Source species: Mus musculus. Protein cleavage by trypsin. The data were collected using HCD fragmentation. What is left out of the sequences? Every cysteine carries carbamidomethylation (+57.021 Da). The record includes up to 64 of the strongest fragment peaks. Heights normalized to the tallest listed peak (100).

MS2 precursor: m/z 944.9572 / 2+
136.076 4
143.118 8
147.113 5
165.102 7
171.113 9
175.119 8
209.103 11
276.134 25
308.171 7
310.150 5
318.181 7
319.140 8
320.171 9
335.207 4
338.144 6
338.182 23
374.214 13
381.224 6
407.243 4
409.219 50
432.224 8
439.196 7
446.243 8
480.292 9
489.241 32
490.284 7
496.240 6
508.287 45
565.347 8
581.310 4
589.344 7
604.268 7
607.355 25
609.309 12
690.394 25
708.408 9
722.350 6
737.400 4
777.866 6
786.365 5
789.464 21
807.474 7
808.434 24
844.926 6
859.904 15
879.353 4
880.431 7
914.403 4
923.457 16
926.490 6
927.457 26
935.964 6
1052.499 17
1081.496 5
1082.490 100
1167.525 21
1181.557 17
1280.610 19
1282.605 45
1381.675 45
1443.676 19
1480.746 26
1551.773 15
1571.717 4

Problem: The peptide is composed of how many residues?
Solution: It has 15 residues.

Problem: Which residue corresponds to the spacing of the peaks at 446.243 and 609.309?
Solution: The match is tyrosine (Y): gap 163.066, residue mass 163.063.

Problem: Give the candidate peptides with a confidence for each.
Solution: AVFQYIDEN(deam)QDRYVK (98%)

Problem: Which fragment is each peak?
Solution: {"y1": 147.113, "y4": 565.347, "y6": 808.434, "y7": 923.457, "y8": 1052.499, "y9": 1167.525, "y10": 1280.610, "y11": 1443.676, "y11++": 722.350, "y12": 1571.717, "y12++": 786.365, "y13++": 859.904, "b2": 171.113, "b3": 318.181, "b4": 446.243, "b5": 609.309, "b9": 1081.496, "y12-NH3++": 777.866, "a2": 143.118, "a5": 581.310, "p-H2O++": 935.964, "internal-FQY": 439.196, "Imm-Y": 136.076}